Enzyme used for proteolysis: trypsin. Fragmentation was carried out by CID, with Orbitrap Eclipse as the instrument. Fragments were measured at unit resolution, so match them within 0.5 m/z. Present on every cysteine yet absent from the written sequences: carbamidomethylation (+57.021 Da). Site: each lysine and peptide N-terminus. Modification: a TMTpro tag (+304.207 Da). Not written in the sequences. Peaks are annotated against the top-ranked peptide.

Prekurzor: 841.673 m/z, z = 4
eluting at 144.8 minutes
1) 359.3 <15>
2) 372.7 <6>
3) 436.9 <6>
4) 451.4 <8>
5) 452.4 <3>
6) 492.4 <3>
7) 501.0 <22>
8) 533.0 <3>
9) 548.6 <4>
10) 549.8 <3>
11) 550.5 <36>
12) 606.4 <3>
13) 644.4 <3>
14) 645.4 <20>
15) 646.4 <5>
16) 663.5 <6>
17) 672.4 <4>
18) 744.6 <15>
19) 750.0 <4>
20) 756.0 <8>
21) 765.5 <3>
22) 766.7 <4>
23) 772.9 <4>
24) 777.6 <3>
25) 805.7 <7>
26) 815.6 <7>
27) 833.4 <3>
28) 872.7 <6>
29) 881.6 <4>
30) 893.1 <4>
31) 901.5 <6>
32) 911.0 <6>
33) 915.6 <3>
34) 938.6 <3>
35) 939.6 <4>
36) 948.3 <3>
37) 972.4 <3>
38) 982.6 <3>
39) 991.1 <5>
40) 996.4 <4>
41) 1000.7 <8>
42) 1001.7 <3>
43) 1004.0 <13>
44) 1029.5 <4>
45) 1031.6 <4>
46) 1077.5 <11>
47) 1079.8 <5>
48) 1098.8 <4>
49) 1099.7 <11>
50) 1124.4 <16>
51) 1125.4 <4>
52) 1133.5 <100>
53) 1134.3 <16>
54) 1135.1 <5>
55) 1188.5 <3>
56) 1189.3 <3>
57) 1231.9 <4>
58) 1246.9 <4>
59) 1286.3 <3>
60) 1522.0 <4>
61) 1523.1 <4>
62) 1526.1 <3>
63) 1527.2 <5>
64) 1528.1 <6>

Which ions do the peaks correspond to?
y(8) at 938.6 | y(10)^2 +IC at 606.4 | y(19)^2 at 1133.5 | y(19)^3 at 756.0 | y(21)^2 +QV at 1246.9 | b(4) at 645.4 | b(5) +V at 744.6 | b(6) +Q at 872.7 | b(7) +Q at 1000.7 | b(7)^2 at 501.0 | b(8) +V at 1099.7 | b(8)^2 at 550.5 | b(13)^2 at 805.7 | b(16)^2 +PLW at 1004.0 | b(17)^2 +F at 1077.5 | y(19)-H2O^2 at 1124.4 | b(4) iso1 at 646.4 | b(7) iso1 at 1001.7

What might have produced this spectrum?
#1 GGPEVQQVPAGERPLWFICSGM(+15.99)GTQWR (confidence 90%)
#2 GGPEVQQVPAGERPLWFICSGMGTQW(+15.99)R (confidence 10%)
These differ only in where the modification sits.